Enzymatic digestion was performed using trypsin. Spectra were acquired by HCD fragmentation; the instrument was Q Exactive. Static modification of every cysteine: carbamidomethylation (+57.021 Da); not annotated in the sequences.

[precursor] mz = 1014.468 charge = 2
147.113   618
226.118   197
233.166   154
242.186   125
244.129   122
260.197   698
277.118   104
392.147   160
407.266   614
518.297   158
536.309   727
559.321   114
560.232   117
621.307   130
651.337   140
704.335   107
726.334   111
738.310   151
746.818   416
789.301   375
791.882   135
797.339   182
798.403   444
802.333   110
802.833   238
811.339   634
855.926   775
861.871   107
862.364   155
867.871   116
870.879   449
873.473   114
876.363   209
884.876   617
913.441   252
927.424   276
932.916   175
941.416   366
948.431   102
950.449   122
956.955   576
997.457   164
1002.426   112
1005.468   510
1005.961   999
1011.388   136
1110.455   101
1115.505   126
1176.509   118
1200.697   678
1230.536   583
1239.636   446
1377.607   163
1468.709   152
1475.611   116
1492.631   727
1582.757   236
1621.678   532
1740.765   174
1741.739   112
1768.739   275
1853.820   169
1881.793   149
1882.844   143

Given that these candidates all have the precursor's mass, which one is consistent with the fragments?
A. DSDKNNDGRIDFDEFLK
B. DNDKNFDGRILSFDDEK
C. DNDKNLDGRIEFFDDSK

Candidate A.

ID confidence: firm, 99%
Peak annotations: 147.113 -> y1, 242.186 -> y2-H2O, 244.129 -> int DK, 260.197 -> y2, 277.118 -> int EF, 392.147 -> int FDE, 407.266 -> y3, 518.297 -> y4-H2O, 536.309 -> y4, 560.232 -> b5, 651.337 -> y5, 738.310 -> b13-NH3^2, 746.818 -> b13^2, 789.301 -> b7, 791.882 -> y13^2, 798.403 -> y6, 802.333 -> b14-H2O^2, 802.833 -> b14-NH3^2, 811.339 -> b14^2, 855.926 -> y14^2, 876.363 -> b15-NH3^2, 884.876 -> b15^2, 941.416 -> b16^2, 956.955 -> y16^2, 1002.426 -> b9, 1005.468 -> precursor-H2O^2, 1005.961 -> precursor-NH3^2, 1115.505 -> b10, 1230.536 -> b11, 1239.636 -> y10, 1377.607 -> b12, 1468.709 -> y12, 1475.611 -> b13-NH3, 1492.631 -> b13, 1582.757 -> y13, 1621.678 -> b14, 1768.739 -> b15